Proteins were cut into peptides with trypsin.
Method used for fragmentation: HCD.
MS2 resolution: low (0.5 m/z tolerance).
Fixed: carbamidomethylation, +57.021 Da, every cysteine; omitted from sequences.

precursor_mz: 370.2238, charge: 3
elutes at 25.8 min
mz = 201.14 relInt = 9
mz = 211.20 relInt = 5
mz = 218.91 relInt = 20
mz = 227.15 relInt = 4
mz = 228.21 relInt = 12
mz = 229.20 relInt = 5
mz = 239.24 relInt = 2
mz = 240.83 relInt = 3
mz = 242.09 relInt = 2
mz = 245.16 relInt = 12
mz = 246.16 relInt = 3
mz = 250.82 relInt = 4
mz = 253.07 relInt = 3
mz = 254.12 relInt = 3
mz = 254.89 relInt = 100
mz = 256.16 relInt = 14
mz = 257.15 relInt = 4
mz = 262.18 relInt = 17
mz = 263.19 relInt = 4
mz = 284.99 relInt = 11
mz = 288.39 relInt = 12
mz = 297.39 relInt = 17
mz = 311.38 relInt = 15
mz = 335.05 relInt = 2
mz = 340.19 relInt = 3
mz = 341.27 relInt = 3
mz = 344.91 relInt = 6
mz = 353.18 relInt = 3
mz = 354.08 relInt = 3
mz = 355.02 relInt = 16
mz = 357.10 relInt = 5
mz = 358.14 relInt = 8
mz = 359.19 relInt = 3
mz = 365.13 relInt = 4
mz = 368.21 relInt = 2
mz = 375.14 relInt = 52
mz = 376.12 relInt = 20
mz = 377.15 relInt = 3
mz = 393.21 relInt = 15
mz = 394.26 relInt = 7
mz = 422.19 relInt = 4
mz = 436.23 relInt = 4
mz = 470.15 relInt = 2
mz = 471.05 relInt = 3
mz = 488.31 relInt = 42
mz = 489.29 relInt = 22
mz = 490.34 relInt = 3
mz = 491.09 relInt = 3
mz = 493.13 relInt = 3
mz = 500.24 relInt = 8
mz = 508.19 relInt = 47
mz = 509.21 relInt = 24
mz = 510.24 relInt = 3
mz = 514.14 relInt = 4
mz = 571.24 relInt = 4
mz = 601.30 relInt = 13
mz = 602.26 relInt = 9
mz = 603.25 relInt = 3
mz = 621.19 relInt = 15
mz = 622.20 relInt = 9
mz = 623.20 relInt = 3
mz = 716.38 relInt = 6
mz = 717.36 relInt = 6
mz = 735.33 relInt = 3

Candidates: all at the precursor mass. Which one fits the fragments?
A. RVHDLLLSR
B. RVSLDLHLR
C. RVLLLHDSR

Candidate A: RVHDLLLSR. b and y ions matched in the spectrum: 14 for A, 4 for B and 6 for C.

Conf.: 99%
Interpreted peaks:
m/z 228.21: a2
m/z 245.16: y4^2+ or y2-NH3
m/z 254.89: b4^2+
m/z 256.16: b2
m/z 262.18: y2
m/z 311.38: b5^2+
m/z 358.14: y3-NH3
m/z 359.19: y3-NH3 M+1
m/z 375.14: y3
m/z 393.21: b3
m/z 488.31: y4
m/z 508.19: b4
m/z 601.30: y5
m/z 621.19: b5